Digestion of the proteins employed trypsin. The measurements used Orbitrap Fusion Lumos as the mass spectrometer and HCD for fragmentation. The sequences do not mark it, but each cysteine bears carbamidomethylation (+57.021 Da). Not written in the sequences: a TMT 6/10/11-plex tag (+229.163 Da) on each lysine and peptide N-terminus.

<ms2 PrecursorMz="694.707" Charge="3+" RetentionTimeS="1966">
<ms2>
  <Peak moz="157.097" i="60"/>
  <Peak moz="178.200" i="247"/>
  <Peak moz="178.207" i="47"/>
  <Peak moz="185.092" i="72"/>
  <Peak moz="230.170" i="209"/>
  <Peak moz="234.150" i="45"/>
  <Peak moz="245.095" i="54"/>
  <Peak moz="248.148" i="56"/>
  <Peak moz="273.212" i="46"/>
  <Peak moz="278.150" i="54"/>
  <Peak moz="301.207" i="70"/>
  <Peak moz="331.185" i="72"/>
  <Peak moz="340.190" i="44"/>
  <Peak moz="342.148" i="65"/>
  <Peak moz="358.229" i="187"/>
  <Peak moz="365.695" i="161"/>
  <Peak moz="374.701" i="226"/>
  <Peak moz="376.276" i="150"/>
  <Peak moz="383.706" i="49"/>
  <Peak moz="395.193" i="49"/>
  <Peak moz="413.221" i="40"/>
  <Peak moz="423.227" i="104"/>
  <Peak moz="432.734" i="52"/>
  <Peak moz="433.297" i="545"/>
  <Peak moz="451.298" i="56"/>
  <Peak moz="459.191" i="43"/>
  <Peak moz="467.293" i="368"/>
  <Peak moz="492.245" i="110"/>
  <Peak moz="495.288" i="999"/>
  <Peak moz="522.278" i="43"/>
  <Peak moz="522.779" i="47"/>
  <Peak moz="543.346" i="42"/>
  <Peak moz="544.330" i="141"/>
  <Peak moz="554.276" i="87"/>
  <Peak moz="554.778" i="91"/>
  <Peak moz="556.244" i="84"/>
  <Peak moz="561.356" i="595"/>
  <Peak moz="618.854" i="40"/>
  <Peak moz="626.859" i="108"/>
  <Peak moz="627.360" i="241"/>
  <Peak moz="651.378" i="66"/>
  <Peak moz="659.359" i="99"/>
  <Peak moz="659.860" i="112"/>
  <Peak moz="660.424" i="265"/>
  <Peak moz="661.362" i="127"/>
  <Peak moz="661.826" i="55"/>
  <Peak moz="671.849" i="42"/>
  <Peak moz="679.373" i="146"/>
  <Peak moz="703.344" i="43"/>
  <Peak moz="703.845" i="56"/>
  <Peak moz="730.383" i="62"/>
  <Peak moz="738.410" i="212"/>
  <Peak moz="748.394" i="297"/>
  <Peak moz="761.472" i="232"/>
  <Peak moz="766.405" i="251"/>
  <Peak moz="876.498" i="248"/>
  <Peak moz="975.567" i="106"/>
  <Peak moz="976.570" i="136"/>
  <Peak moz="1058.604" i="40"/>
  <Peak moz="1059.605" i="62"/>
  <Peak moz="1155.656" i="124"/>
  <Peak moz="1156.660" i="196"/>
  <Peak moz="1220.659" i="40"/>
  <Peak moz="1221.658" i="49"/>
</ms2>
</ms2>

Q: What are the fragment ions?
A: 376.276 y1, 433.297 y2, 561.356 y3, 660.424 y4, 761.472 y5, 876.498 y6, 975.567 y7, 301.207 b1, 358.229 b2, 495.288 b3, 248.148 b3^2, 679.373 b5, 340.190 b5^2, 766.405 b6, 383.706 b6^2, 554.276 b9^2, 543.346 y3-H2O, 544.330 y3-NH3, 1058.604 y8-CH4SO, 1155.656 y9-CH4SO, 661.362 b5-H2O, 331.185 b5-H2O^2, 748.394 b6-H2O, 374.701 b6-H2O^2, 423.227 b7-H2O^2, 273.212 a1, 467.293 a3, 651.378 a5, 738.410 a6, 157.097 internal PS-CO, 185.092 internal PS, 245.095 internal PM(+15.99), 342.148 internal PPM(+15.99), 459.191 internal PM(+15.99)VD, 556.244 internal PPM(+15.99)VD, 230.170 tag ion, 554.778 b9^2 13C

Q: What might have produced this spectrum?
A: AGHPSSPPM(+15.99)VDTVQGK (prob. 95%)

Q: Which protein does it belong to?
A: Carboxylesterase 1E (Ces1e, Q64176), residues 18 to 33.

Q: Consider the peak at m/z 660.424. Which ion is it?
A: m/z 660.424 corresponds to y4, i.e. the last 4 residues (VQGK), charge 1+.